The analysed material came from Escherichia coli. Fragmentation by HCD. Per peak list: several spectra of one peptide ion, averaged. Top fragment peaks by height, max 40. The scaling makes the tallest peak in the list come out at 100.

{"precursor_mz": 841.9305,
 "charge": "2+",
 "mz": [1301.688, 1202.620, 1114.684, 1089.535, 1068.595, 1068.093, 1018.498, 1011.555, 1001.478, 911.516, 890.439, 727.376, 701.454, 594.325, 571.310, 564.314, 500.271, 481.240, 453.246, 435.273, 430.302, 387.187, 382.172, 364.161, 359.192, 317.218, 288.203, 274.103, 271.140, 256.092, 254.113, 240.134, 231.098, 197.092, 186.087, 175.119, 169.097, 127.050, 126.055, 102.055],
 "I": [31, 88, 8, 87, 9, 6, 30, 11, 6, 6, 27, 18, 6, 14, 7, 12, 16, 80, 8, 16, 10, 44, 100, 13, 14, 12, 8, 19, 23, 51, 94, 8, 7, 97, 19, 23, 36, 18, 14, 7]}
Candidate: (fo)-PAGQVIAQYYEFLR
ID confidence: 99%
PTMs: formylation on the N-terminus
Molecular formula: C79H115N19O22
Calculated mass: 1681.8464 Da
Intensity explained: 75%
Order not shown by the fragments: none
Fragment matches: 175.119: y1+ | 288.203: y2+ | 435.273: y3+ | 564.314: y4+ | 727.376: y5+ | 890.439: y6+ | 1018.498: y7+ | 1089.535: y8+ | 1202.620: y9+ | 1301.688: y10+ | 126.055: b1+ | 197.092: b2+ | 254.113: b3+ | 382.172: b4+ | 481.240: b5+ | 594.325: b6+ | 1001.478: y7-NH3+ | 364.161: b4-H2O+ | 169.097: a2+ | 453.246: a5+ | 186.087: int(GQ) | 102.055: imm E